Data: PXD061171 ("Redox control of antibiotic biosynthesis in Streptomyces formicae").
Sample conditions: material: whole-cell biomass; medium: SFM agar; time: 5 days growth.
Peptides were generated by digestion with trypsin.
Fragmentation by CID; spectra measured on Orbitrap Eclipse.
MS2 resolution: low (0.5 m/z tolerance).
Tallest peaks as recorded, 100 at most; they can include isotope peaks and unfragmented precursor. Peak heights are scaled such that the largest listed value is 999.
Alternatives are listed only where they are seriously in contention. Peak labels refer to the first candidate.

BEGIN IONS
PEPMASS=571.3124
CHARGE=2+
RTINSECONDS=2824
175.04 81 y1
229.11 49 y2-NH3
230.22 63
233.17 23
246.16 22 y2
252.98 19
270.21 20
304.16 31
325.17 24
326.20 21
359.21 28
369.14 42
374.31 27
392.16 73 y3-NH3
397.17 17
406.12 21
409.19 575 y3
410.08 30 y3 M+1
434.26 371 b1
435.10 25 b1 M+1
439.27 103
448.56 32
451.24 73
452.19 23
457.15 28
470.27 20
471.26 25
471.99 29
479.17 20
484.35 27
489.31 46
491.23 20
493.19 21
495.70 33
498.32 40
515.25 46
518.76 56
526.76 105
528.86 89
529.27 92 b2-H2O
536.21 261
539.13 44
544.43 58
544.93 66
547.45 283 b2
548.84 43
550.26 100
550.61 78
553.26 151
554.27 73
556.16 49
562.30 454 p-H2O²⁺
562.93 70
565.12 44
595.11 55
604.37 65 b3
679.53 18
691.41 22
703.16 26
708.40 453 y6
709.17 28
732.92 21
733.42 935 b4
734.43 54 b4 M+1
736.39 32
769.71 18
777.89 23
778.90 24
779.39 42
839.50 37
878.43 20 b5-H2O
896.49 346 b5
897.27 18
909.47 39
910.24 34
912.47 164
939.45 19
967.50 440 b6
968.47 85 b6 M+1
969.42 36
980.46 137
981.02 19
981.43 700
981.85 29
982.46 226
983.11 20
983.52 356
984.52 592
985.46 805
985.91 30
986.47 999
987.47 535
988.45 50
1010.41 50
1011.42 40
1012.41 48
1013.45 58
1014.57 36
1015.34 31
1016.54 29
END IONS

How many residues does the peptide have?
The peptide is 7 residues long.

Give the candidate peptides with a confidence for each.
1. [TMTpro]-EIGEYAR - 99%

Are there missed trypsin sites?
There are none.

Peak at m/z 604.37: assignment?
m/z: 604.37 | Ion: b3 | Description: the first 3 residues (EIG), charge 1+

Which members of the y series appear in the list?
y1, y2, y3 and y6.

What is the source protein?
Probable succinyl-diaminopimelate desuccinylase (KY5_0940c, A0A291Q371), residues 383 to 389.